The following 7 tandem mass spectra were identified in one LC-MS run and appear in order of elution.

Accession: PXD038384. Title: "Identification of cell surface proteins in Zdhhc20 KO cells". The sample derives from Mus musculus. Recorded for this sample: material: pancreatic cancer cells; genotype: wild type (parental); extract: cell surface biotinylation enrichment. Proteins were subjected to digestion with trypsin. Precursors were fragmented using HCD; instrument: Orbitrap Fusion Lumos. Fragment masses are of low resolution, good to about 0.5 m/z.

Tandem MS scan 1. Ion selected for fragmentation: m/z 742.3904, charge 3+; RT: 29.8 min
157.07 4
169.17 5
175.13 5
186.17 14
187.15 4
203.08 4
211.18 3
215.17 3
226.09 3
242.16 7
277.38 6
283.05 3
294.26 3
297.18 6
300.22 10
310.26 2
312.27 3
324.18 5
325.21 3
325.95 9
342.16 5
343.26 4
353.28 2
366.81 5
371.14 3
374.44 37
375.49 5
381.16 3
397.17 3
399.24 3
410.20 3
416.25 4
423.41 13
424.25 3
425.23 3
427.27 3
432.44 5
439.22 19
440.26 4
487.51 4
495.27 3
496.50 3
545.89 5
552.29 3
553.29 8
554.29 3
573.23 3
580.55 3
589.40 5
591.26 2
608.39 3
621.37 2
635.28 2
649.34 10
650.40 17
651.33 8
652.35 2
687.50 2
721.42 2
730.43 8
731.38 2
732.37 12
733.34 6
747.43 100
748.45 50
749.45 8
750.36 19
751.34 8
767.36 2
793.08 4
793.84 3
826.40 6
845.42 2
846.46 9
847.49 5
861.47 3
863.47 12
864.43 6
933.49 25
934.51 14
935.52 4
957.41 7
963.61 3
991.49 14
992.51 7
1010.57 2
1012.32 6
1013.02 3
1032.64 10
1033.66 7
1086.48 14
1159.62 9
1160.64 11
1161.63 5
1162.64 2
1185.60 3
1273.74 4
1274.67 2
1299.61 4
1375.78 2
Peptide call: SDPPEDPLTLQVSVPPHQLR
Certainty: 99%
Monoisotopic mass: 2224.1488 Da; Error: +0.3 ppm; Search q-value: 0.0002; Observed mass: 2224.149 Da; Order not shown by the fragments: S1-D2, E5-D6, P7-T9, Q18-R20
Fragment matches:
- 157.07: y_1-H2O+
- 203.08: b_2+
- 300.22: b_3+
- 325.95: y_5++
- 374.44: y_6++
- 397.17: b_4+
- 399.24: y_3-NH3+
- 416.25: y_3+
- 553.29: y_4+
- 554.29: y_4+ M+1
- 650.40: y_5+
- 651.33: y_5+ M+1
- 730.43: y_6-NH3+
- 731.38: y_6-NH3+ M+1
- 747.43: y_6+
- 748.45: y_6+ M+1
- 793.08: y_14++
- 846.46: y_7+
- 847.49: y_7+ M+1
- 933.49: y_8+
- 934.51: y_8+ M+1
- 963.61: y_17++
- 1032.64: y_9+
- 1033.66: y_9+ M+1
- 1160.64: y_10+
- 1161.63: y_10+ M+1
- 1273.74: y_11+

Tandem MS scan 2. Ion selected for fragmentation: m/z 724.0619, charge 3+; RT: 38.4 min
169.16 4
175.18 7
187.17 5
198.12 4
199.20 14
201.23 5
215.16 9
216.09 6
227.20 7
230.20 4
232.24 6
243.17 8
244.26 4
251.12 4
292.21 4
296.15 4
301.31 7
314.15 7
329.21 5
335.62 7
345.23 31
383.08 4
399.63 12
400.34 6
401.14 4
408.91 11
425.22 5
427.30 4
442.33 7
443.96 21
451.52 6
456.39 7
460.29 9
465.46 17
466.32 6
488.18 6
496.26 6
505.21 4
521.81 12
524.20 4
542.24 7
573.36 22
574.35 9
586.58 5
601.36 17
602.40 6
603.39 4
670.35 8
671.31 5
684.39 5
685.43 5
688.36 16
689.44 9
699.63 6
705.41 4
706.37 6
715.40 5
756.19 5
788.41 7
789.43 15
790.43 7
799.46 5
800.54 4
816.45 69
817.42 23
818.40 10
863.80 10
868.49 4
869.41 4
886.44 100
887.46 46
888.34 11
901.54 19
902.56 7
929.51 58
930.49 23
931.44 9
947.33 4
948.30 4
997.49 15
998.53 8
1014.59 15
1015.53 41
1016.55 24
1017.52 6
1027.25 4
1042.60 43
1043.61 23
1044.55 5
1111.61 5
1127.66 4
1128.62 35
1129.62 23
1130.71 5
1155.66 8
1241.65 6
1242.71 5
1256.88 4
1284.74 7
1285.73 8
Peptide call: RETTISQLLIEPTDLDIGR
Certainty: 99%
Monoisotopic mass: 2169.1641 Da; Error: -0.1 ppm; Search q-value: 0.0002; Observed mass: 2169.164 Da; Order not shown by the fragments: R1-T4, S6-Q7, T13-D14
Fragment matches:
- 175.18: y_1+
- 215.16: y_2-NH3+
- 232.24: y_2+
- 345.23: y_3+
- 408.91: b_7++
- 442.33: y_4-H2O+
- 443.96: y_8++
- 460.29: y_4+
- 465.46: b_8++
- 488.18: b_4+
- 521.81: b_9++
- 573.36: y_5+
- 574.35: y_5+ M+1
- 601.36: b_5+
- 602.40: b_5+ M+1
- 670.35: b_6-H2O+ or y_6-H2O+
- 688.36: y_6+ or b_6+
- 789.43: y_7+
- 816.45: b_7+
- 817.42: b_7+ M+1
- 868.49: y_8-H2O+
- 886.44: y_8+
- 887.46: y_8+ M+1
- 901.54: a_8+
- 929.51: b_8+
- 930.49: b_8+ M+1
- 997.49: y_9-H2O+
- 1015.53: y_9+
- 1016.55: y_9+ M+1
- 1042.60: b_9+
- 1043.61: b_9+ M+1
- 1111.61: y_10-NH3+
- 1128.62: y_10+
- 1129.62: y_10+ M+1
- 1155.66: b_10+
- 1241.65: y_11+
- 1242.71: y_11+ M+1
- 1284.74: b_11+

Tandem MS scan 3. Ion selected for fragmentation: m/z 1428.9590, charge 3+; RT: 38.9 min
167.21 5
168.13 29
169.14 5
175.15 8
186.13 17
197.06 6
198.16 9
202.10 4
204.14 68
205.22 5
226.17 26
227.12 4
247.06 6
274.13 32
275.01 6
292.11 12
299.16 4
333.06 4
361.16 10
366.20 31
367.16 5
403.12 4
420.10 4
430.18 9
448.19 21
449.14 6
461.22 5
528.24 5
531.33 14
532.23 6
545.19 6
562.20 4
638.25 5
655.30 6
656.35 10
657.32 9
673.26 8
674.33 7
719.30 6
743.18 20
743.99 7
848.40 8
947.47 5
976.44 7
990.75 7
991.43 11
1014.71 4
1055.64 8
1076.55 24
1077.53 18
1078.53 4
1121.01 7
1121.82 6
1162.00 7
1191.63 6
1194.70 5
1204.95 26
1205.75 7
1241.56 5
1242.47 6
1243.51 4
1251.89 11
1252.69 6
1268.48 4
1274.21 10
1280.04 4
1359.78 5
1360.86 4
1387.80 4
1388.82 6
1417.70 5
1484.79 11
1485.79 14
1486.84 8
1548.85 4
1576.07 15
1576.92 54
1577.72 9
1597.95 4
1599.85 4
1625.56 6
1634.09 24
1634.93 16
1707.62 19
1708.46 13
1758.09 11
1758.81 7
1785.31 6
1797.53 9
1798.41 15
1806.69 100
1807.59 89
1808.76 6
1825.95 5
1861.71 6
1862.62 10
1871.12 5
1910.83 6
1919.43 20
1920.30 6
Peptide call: MDNSPQPTFDGCATCSENFMERPELPPVDETTTLLNER
Certainty: 90%
Monoisotopic mass: 4283.8756 Da; Error: -4.8 ppm; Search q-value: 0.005; Observed mass: 4283.855 Da; Order not shown by the fragments: M1-D2, G11-E21, R22-E24, P27-V28, T31-L34, L35-E37
Fragment matches:
- 175.15: y_1+
- 247.06: b_2+
- 333.06: a_3+
- 361.16: b_3+
- 430.18: b_4-H2O+
- 448.19: b_4+
- 449.14: b_4+ M+1
- 528.24: b_5-NH3+
- 531.33: y_4+
- 532.23: y_4+ M+1
- 545.19: b_5+
- 655.30: b_6-H2O+
- 656.35: b_6-NH3+
- 673.26: b_6+
- 743.18: y_13++
- 947.47: y_8+
- 990.75: y_17++
- 1076.55: y_9+
- 1077.53: y_9+ M+1
- 1191.63: y_10+
- 1204.95: y_32+++
- 1387.80: y_12+
- 1484.79: y_13+
- 1576.92: y_28++
- 1597.95: y_14+
- 1634.09: y_29++
- 1707.62: y_30++
- 1758.09: y_31++
- 1806.69: y_32++
- 1871.12: y_33++
- 1919.43: y_34++

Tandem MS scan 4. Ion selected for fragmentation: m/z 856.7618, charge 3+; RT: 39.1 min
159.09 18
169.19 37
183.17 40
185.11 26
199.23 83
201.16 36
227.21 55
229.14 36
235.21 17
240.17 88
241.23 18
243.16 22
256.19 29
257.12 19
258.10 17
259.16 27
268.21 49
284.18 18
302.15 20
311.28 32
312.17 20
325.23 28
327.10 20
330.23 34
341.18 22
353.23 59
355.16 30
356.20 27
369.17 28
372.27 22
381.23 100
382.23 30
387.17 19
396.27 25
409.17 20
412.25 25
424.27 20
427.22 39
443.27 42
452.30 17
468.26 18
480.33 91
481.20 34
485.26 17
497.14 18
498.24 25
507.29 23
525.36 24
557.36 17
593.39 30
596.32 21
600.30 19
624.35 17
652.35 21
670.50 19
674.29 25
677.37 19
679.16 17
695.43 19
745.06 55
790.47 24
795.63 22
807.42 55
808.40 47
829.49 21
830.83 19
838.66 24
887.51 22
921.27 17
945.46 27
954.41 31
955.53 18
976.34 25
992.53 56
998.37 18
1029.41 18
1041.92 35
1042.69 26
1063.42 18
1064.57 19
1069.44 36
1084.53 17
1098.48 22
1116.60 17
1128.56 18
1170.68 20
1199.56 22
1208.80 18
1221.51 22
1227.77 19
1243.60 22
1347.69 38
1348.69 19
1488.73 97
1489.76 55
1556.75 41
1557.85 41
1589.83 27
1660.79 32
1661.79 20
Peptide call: IIEEAPAAIATPAVFEHMEQCAVK
Certainty: 90%
Monoisotopic mass: 2567.2764 Da; Error: -5.0 ppm; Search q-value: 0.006; Observed mass: 2567.264 Da; Order not shown by the fragments: A5-A8, P12-V14, F15-E16, H17-M18, E19-K24
Fragment matches:
- 199.23: a_2+
- 227.21: b_2+
- 485.26: b_4+
- 497.14: y_13+++
- 674.29: b_14++
- 677.37: y_6+
- 745.06: y_13++
- 790.47: y_7-H2O+
- 795.63: y_14++ or b_8+
- 830.83: y_15++
- 887.51: y_16++
- 945.46: y_8+
- 1221.51: y_10+
- 1347.69: b_14+
- 1348.69: b_14+ M+1
- 1488.73: y_13+
- 1489.76: y_13+ M+1
- 1589.83: y_14+
- 1660.79: y_15+
- 1661.79: y_15+ M+1

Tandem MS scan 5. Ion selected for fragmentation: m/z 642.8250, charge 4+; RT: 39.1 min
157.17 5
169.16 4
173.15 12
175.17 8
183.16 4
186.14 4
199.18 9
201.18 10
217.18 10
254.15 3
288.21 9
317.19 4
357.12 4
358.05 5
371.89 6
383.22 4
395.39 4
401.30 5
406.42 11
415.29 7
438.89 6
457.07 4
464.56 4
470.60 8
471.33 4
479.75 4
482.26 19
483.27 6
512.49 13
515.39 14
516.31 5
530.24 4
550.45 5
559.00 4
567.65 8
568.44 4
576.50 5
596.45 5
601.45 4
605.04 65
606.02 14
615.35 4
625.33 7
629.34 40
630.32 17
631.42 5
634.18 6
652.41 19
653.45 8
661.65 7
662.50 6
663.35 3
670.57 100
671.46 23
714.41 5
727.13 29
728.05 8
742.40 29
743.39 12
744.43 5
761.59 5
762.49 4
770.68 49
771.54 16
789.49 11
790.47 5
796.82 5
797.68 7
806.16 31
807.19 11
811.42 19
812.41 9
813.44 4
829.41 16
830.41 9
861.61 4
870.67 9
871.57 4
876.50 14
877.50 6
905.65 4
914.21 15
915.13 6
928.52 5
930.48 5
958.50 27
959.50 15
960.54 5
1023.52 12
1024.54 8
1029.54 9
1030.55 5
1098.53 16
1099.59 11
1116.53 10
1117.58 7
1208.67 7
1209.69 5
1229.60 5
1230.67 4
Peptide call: [Gln->pyro-Glu]-QRVDFLSEASIMGQFSHHNIIR
Certainty: 99%
Monoisotopic mass: 2567.2703 Da; Error: +0.2 ppm; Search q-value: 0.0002; Observed mass: 2567.271 Da; Order not shown by the fragments: Q1-D4, G13-Q14
Fragment matches:
- 157.17: y_1-H2O+
- 175.17: y_1+
- 201.18: y_3++
- 288.21: y_2+
- 401.30: y_3+
- 482.26: b_4+
- 483.27: b_4+ M+1
- 512.49: y_8++
- 515.39: y_4+
- 516.31: y_4+ M+1
- 605.04: y_10++
- 615.35: b_11++
- 629.34: b_5+
- 630.32: b_5+ M+1
- 652.41: y_5+
- 653.45: y_5+ M+1
- 670.57: y_11++
- 727.13: y_12++
- 742.40: b_6+
- 743.39: b_6+ M+1
- 770.68: y_13++
- 789.49: y_6+
- 790.47: y_6+ M+1
- 806.16: y_14++
- 811.42: b_7-H2O+
- 829.41: b_7+
- 830.41: b_7+ M+1
- 870.67: y_15++
- 876.50: y_7+
- 877.50: y_7+ M+1
- 914.21: y_16++
- 958.50: b_8+
- 959.50: b_8+ M+1
- 1023.52: y_8+
- 1024.54: y_8+ M+1
- 1029.54: b_9+
- 1030.55: b_9+ M+1
- 1098.53: b_10-H2O+
- 1099.59: b_10-H2O+ M+1
- 1116.53: b_10+
- 1117.58: b_10+ M+1
- 1208.67: y_10+
- 1209.69: y_10+ M+1
- 1229.60: b_11+
- 1230.67: b_11+ M+1

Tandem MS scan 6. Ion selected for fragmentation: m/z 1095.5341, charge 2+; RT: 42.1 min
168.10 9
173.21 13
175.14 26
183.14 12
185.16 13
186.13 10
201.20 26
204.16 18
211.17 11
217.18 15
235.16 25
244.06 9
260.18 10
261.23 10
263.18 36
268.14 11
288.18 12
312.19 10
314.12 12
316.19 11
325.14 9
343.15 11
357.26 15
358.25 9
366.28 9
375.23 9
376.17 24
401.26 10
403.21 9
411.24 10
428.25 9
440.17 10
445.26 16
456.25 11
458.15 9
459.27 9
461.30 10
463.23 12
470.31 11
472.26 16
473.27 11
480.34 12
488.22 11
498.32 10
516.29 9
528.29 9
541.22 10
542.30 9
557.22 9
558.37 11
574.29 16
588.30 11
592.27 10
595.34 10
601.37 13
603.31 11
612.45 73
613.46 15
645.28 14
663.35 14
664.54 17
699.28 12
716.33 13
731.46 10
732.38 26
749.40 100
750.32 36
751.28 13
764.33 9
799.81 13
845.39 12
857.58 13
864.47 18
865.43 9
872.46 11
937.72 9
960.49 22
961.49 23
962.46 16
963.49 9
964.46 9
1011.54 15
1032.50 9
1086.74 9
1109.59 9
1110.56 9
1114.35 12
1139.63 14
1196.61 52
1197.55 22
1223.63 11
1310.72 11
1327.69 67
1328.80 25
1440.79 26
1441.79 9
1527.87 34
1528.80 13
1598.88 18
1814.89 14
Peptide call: DFLSEASIMGQFDHPNIIR
Certainty: 99%
Monoisotopic mass: 2189.0575 Da; Error: -1.8 ppm; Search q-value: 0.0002; Observed mass: 2189.054 Da; Order not shown by the fragments: D1-F2, P15-N16
Fragment matches:
- 175.14: y_1+
- 235.16: a_2+
- 263.18: b_2+
- 288.18: y_2+
- 376.17: b_3+
- 401.26: y_3+
- 445.26: b_4-H2O+
- 463.23: b_4+
- 498.32: y_4-NH3+
- 574.29: b_5-H2O+
- 592.27: b_5+
- 595.34: y_5-NH3+
- 612.45: y_5+
- 613.46: y_5+ M+1
- 645.28: b_6-H2O+
- 663.35: b_6+
- 664.54: y_11++
- 731.46: y_6-H2O+
- 732.38: b_7-H2O+
- 749.40: y_6+
- 845.39: b_8-H2O+
- 864.47: y_7+
- 865.43: y_7+ M+1
- 1011.54: y_8+
- 1086.74: prec-H2O++
- 1139.63: y_9+
- 1196.61: y_10+
- 1197.55: y_10+ M+1
- 1327.69: y_11+
- 1328.80: y_11+ M+1
- 1440.79: y_12+
- 1441.79: y_12+ M+1
- 1527.87: y_13+
- 1528.80: y_13+ M+1
- 1598.88: y_14+
- 1814.89: y_16+

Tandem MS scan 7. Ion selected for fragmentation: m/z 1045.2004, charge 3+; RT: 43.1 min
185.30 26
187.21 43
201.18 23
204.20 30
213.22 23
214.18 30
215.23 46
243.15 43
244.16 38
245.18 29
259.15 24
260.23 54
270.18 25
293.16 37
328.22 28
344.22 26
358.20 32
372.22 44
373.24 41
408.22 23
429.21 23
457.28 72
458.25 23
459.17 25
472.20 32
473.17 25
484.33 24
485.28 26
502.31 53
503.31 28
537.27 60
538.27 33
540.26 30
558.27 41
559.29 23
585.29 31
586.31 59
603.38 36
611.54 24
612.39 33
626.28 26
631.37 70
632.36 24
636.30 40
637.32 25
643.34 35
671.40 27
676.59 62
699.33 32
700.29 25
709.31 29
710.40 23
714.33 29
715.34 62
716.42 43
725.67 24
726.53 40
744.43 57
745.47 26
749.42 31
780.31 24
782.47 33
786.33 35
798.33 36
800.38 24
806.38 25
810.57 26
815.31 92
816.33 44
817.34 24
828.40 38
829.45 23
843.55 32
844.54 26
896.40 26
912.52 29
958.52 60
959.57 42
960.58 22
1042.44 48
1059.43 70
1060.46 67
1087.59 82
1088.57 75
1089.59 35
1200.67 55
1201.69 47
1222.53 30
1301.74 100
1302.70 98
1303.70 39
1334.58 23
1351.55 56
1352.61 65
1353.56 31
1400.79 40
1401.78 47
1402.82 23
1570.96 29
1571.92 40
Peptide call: VNNEGEGDPFYEVLGLVTLEDVIEEIIK
Certainty: 85%
Could also be: VNNEGEGDPFYEVLGIVTLEDVIEEIIK [10%]
Monoisotopic mass: 3132.5754 Da; Error: +1.3 ppm; Observed mass: 3132.579 Da; Order not shown by the fragments: V1-N2, G5-E6, G7-D8, P9-F10, V13-L14, G15-L16, I27-K28
Fragment matches, taking the likeliest candidate:
- 214.18: b_2+
- 260.23: y_2+
- 328.22: b_3+
- 373.24: y_3+
- 429.21: a_4+
- 457.28: b_4+
- 458.25: b_4+ M+1
- 484.33: y_4-H2O+
- 485.28: y_4-NH3+
- 502.31: y_4+
- 626.28: b_6-NH3+
- 631.37: y_5+
- 632.36: y_5+ M+1
- 643.34: b_6+
- 744.43: y_6+
- 745.47: y_6+ M+1
- 782.47: b_14++
- 786.33: y_14++
- 815.31: b_8+
- 816.33: b_8+ M+1
- 843.55: y_7+
- 958.52: y_8+
- 959.57: y_8+ M+1
- 1059.43: b_10+
- 1087.59: y_9+
- 1200.67: y_10+
- 1201.69: y_10+ M+1
- 1222.53: b_11+
- 1301.74: y_11+
- 1302.70: y_11+ M+1
- 1334.58: b_12-NH3+
- 1351.55: b_12+
- 1400.79: y_12+
- 1570.96: y_14+